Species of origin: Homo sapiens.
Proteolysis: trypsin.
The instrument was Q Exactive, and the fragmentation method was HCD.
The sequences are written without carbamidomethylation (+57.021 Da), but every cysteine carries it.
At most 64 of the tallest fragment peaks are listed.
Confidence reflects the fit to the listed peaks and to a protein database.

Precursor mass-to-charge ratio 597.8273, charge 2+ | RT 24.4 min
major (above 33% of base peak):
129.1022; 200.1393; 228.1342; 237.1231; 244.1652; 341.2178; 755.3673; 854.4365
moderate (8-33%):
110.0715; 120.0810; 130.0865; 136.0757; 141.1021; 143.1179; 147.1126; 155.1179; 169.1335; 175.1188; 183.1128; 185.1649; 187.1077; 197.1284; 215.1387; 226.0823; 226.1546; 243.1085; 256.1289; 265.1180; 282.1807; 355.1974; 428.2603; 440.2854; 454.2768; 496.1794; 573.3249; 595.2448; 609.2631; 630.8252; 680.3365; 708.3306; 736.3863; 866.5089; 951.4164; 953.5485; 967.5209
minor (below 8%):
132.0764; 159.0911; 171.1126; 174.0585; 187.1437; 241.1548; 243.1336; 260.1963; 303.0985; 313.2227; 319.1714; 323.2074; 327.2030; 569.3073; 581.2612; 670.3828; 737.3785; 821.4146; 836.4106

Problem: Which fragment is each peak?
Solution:
  110.0715 imm H
  129.1022 y1-H2O
  130.0865 y1-NH3
  147.1126 y1
  200.1393 a2
  228.1342 b2
  260.1963 y2
  313.2227 a3
  323.2074 b3-H2O
  341.2178 b3
  440.2854 b4
  454.2768 y4
  569.3073 y5
  680.3365 y6-H2O
  755.3673 y7
  854.4365 y8
  967.5209 y9

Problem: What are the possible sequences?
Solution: NLLVGEDGHIK (0.99)

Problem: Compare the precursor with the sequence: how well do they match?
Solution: The error is -0.3 ppm, given a calculated m/z of 597.8275.

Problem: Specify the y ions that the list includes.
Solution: y1, y2, y4, y5, y7, y8 and y9.

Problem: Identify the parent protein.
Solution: Calcium/calmodulin-dependent protein kinase kinase 2 (CAMKK2, Q96RR4), residues 317 to 327.

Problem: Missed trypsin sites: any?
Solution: Zero.